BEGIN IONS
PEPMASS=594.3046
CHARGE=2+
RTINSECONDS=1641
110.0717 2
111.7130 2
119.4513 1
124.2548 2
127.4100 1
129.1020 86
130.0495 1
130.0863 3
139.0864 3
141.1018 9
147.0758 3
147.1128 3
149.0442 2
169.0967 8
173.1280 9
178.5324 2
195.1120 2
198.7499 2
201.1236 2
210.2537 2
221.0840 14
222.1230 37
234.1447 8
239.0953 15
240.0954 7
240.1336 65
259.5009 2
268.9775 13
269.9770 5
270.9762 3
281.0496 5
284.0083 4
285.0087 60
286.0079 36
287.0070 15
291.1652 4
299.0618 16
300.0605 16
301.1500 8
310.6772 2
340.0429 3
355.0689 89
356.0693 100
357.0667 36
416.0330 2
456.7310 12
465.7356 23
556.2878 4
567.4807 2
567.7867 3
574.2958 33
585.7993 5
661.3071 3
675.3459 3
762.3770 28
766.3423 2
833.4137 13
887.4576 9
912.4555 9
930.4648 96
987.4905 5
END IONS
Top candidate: EKPASTPWGSK, confident
PTMs: none
Formula: C53H82N14O17
Matched intensity: 41%
Backbone bonds with an ion: 8 of 10
Precursor neutral mass: 1186.595 Da
Peak annotations: y1-H2O (129.10), y1-NH3 (130.09), y1 (147.11), y2 (234.14), b2-H2O (240.13), y3 (291.17), y9-H2O^2 (456.73), y9^2 (465.74), y5-H2O (556.29), y5 (574.30), y6 (675.35), y7 (762.38), y8 (833.41), y9-H2O (912.46), y9 (930.46)

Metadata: Taxonomy: Homo sapiens. The experiment used HCD for fragmentation.